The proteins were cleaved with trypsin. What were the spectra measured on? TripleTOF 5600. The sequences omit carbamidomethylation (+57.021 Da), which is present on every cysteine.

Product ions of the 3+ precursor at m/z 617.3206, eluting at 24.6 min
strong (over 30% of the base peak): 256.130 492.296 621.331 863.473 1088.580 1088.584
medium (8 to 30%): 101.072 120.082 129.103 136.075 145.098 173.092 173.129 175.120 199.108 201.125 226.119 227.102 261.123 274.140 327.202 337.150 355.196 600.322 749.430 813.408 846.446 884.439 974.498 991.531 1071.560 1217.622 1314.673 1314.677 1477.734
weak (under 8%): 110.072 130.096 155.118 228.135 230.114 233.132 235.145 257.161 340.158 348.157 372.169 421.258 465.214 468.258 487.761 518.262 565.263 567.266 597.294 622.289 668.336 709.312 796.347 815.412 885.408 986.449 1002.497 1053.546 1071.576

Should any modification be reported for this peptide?
The answer is no.

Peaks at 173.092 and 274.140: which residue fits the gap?
The two peaks differ by 101.048; this matches threonine (T), residue mass 101.048.

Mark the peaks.
imm Q 101.072, imm F 120.082, imm Y 136.075, a2 145.098, b2 173.092, internal-TV-CO 173.129, y1 175.120, internal-PE-CO 199.108, internal-TV 201.125, internal-PQ 226.119, internal-PE 227.102, b3-H2O 256.130, y2-NH3 257.161, internal-YP 261.123, b3 274.140, internal-EAF 348.157, b4-H2O 355.196, y3 421.258, internal-PQNK 468.258, y8-NH3++ 487.761, y4 492.296, b5-H2O 518.262, y5 621.331, internal-PQNKEA 668.336, y6 749.430, y7-NH3 846.446, y7 863.473, y8-NH3 974.498, y8 991.531, y9-NH3 1071.560, y9 1088.584, y10 1217.622, y11 1314.677, y12 1477.734

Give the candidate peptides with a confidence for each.
TATVYPEPQNKEAFVR (confidence 99%)

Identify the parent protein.
Malic enzyme (ME1, G1T013), residues 526 to 541.

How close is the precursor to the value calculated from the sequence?
Since the calculated m/z is 617.3196, the error works out to +1.6 ppm.